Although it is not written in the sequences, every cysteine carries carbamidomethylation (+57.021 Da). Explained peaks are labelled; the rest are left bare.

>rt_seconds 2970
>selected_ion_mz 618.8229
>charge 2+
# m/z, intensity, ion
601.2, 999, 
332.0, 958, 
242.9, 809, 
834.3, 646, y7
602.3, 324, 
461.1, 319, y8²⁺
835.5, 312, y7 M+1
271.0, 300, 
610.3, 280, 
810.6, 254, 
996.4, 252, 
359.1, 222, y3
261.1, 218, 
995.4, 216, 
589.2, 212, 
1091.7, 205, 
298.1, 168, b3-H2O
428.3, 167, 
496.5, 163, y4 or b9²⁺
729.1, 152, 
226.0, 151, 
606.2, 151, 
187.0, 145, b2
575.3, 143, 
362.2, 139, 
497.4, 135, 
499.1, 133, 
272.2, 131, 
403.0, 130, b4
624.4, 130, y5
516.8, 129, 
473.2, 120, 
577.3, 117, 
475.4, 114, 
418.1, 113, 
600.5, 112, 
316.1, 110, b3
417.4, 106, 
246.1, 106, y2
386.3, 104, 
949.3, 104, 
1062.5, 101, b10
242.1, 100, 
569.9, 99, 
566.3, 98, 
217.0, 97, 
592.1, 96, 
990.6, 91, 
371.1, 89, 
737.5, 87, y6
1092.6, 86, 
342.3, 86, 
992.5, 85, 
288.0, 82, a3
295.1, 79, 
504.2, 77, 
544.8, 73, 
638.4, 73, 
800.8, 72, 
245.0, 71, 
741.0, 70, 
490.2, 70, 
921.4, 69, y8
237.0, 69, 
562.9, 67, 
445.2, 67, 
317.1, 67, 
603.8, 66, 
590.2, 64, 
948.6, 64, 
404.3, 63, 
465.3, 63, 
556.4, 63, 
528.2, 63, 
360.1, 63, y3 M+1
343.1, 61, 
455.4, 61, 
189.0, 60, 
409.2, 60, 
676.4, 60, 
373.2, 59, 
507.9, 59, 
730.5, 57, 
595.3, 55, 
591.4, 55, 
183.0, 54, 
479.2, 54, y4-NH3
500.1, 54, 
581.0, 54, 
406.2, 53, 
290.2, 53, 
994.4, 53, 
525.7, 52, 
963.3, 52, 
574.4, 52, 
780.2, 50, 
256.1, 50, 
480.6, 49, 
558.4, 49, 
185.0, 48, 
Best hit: ADESPIQHLAR (0.99)
Monoisotopic mass: 1235.6258 Da; Precursor mass error: +4.4 ppm; Share of listed intensity explained: 21%; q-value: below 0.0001; Source protein: Probable ATP-binding protein YheS (yheS, P63390); Position in protein: 390-400; Species: Escherichia coli; Neutral mass: 1235.631 Da

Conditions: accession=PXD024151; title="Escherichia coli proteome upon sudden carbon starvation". The sample analysed here came from Escherichia coli. The study compares the proteome of Escherichia coli in exponential growth in LB with cells that were suddenly shifted to carbon-free M9 salts for 4 hours. Each condition has two biological replicates, analysed label-free. Recorded for this sample: material: cells. The peptides come from proteins digested with trypsin. Acquisition: CID on LTQ Orbitrap Elite. Fragment m/z values are accurate only to about 0.5.